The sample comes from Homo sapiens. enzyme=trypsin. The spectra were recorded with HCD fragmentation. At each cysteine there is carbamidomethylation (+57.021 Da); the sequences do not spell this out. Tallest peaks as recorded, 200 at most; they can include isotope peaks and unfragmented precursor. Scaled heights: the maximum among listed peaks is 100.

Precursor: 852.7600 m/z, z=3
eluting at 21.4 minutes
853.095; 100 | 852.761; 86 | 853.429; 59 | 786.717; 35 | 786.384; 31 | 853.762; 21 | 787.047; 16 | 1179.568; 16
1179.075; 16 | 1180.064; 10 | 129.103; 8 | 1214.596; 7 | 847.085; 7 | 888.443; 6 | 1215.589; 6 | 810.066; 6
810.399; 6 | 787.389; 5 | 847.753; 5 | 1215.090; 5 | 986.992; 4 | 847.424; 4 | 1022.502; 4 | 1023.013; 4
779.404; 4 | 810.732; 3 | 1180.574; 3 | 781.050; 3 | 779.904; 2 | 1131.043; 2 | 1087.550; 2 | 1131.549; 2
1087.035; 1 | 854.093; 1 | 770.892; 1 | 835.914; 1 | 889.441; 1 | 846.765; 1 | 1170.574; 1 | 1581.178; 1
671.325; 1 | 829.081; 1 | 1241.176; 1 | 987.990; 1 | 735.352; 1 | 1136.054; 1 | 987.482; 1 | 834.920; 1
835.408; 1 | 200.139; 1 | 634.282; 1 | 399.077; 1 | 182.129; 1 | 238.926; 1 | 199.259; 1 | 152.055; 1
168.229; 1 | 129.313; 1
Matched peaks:
mz,ion
888.443,y8
779.404,y13^2
986.992,y17^2
1022.502,y18^2
1087.035,y19^2
1179.075,y21^2
786.384,y21^3
1214.596,y22^2
810.066,y22^3
200.139,b2
770.892,b14^2
834.920,b15^2
835.408,y14-NH3^2
1170.574,y21-NH3^2
182.129,b2-H2O
846.765,precursor-H2O^3
847.085,precursor-NH3^3
852.761,precursor^3
779.904,y13^2 13C
786.717,y21^3 13C
787.047,y21^3 13C2
787.389,y21^3 13C3
810.399,y22^3 13C
810.732,y22^3 13C2
835.914,y14-NH3^2 13C
847.424,precursor-NH3^3 13C
847.753,precursor-NH3^3 13C2
853.095,precursor^3 13C
853.429,precursor^3 13C2
853.762,precursor^3 13C3
889.441,y8 13C
1179.568,y21^2 13C
1180.064,y21^2 13C2
1180.574,y21^2 13C3
1215.090,y22^2 13C
1215.589,y22^2 13C2
Rank 1: KAPSEASAQEQREKQPLEESASR
Estimated confidence: 90%
Runners-up: none
Elemental formula: C104H174N34O41
Calculated monoisotopic mass: 2555.2576 Da
Precursor error: +0.2 ppm
Protein's organism: Homo sapiens
Neutral mass: 2555.258 Da
Residues the ladder does not order: P3-S4, S7-E10, Q11-K14, P16-R23